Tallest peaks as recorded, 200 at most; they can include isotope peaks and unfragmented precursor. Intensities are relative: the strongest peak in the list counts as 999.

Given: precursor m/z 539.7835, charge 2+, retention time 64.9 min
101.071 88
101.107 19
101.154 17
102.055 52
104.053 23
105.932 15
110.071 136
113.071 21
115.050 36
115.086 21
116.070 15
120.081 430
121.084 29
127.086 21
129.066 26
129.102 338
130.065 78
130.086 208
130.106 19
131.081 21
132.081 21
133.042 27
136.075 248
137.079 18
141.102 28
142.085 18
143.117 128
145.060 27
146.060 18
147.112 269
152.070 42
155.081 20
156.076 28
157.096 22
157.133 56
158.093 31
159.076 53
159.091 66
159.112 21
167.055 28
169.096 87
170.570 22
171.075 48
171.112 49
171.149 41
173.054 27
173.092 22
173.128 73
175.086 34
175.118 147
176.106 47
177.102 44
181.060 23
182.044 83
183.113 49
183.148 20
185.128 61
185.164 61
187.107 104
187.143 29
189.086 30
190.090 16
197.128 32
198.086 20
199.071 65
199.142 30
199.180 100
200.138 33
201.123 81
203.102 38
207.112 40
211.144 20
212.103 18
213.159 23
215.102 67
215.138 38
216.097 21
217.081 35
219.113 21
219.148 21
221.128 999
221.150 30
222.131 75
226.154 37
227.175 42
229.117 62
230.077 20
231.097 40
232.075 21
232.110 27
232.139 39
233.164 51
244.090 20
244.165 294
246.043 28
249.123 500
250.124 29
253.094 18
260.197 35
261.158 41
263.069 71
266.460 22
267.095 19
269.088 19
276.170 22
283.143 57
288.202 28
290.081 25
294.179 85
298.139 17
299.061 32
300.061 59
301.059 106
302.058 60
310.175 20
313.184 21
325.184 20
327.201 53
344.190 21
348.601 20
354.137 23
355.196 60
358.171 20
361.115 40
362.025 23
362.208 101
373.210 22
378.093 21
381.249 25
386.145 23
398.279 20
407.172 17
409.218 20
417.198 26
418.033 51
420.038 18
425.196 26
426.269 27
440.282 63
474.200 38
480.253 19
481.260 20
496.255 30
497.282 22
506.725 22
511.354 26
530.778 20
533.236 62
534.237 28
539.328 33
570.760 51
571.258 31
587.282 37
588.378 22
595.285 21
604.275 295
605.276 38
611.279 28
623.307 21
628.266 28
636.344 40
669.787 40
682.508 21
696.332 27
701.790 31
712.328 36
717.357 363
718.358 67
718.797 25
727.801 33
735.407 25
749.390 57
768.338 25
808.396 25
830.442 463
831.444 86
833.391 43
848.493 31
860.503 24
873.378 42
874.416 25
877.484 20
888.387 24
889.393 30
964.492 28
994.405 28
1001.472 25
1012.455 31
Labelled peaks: 101.11: K immonium, 102.06: E immonium, 120.08: F immonium, 121.08: F immonium M+1, 129.10: y1-H2O, 130.09: y1-NH3, 130.11: y1-H2O M+1, 133.04: C(cam) immonium, 147.11: y1, 157.13: internal LA-CO, 185.13: internal LA, 199.18: internal LL-CO, 221.13: a2, 222.13: a2 M+1, 226.15: y2-H2O, 227.18: internal LL, 232.08: internal AC(cam), 233.16: internal FL-CO, 244.17: y2, 249.12: b2, 250.12: b2 M+1, 261.16: internal FL, 290.08: internal C(cam)E, 355.20: y3-H2O, 361.12: internal AC(cam)E, 362.21: b3, 373.21: y3, 474.20: internal LAC(cam)E, 480.25: y8-H2O++, 530.78: precursor-H2O++, 533.24: y4, 534.24: y4 M+1, 604.28: y5, 605.28: y5 M+1, 717.36: y6, 718.36: y6 M+1, 830.44: y7, 831.44: y7 M+1
Candidates:
  TFLLAC(cam)EPK, 0.99
Mods: carbamidomethylation on C6; Precursor error: -0.4 ppm; Bond coverage: 7 of 8; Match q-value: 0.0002; Precursor neutral mass: 1077.552 Da; Residues the ladder does not order: T1-F2

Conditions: Sample from Marchantia polymorpha. Conditions of this sample: run type: fraction series; material: thallus with rhizoids; pooled conditions: Tak-1, Tak-2, Mpfer-1, Mpmri-1; extract: strong cation exchange fractionation; fraction: SCX fraction 7. The digest was prepared with trypsin. Setup: Q Exactive Plus, HCD.